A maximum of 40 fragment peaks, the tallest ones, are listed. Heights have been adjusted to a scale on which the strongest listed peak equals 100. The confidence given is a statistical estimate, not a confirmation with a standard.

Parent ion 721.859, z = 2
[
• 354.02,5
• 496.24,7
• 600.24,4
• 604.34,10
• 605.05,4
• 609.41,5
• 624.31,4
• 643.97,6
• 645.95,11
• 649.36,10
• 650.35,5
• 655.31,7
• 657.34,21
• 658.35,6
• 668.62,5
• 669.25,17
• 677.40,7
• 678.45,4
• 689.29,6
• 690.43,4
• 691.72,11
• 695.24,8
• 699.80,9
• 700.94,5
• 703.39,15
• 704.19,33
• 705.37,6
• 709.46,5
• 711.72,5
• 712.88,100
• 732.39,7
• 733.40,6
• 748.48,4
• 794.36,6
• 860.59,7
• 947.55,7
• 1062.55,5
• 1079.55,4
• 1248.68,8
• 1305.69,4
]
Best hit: HGWDQAVGSSGTIK [99%]
Elemental formula: C62H95N19O21 | Monoisotopic mass: 1441.6950 Da | Explained intensity: 44% | Bonds covered: 7 of 13 | Neutral mass: 1441.703 Da | Residues whose order the peaks leave open: G8-K14
Fragment ions: 496.24 = b4, 624.31 = b5, 649.36 = y7, 650.35 = y7 isotope, 677.40 = b6-H2O, 695.24 = b6, 712.88 = parent-H2O++, 748.48 = y8, 794.36 = b7, 947.55 = y10, 1062.55 = y11, 1248.68 = y12, 1305.69 = y13

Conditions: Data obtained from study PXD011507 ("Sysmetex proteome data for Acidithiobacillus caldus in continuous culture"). Origin (species): Acidithiobacillus caldus. Reference proteome of the acidophilic sulfur-oxidising bacterium Acidithiobacillus caldus grown axenically in continuous culture, part of a biomining project studying planktonic and biofilm cells of single and mixed acidophile cultures on chalcopyrite. Acetone-precipitated proteins dissolved in urea/thiourea, reduced with DTT, alkylated with iodoacetamide, digested with LysC then trypsin, desalted on STAGE tips; nano-LC with a 180 min gradient, Orbitrap MS/MS, positive mode, data-dependent acquisition. Proteins were digested with trypsin. Acquisition details: instrument LTQ Orbitrap Elite, fragmentation CID. Low-resolution MS/MS; allow 0.5 m/z on fragment masses.